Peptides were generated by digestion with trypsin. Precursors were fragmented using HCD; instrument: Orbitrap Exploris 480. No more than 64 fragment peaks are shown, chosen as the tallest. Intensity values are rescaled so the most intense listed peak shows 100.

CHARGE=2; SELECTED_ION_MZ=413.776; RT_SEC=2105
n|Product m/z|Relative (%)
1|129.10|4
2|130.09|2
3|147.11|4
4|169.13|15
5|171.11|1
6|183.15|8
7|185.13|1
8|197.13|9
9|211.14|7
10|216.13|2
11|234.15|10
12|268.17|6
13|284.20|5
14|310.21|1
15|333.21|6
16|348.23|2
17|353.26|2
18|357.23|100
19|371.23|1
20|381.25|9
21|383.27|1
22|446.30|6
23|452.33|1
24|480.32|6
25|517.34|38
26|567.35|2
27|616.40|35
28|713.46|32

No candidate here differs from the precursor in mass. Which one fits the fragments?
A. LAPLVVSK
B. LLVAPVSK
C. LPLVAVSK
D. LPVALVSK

D.

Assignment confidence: firm, 99%
Fragment matches:
ion	m/z
y1-H2O	129.10
y1-NH3	130.09
y1	147.11
PV-CO internal	169.13
VA internal	171.11
a2	183.15
AL internal	185.13
PV internal	197.13
b2	211.14
y2-H2O	216.13
y2	234.15
PVA internal	268.17
VAL internal	284.20
b3	310.21
y3	333.21
y7-H2O^2+	348.23
a4	353.26
y7^2+	357.23
ALVS internal	371.23
b4	381.25
VALV internal	383.27
y4	446.30
PVALV internal	480.32
y5	517.34
PVALVS internal	567.35
y6	616.40
y7	713.46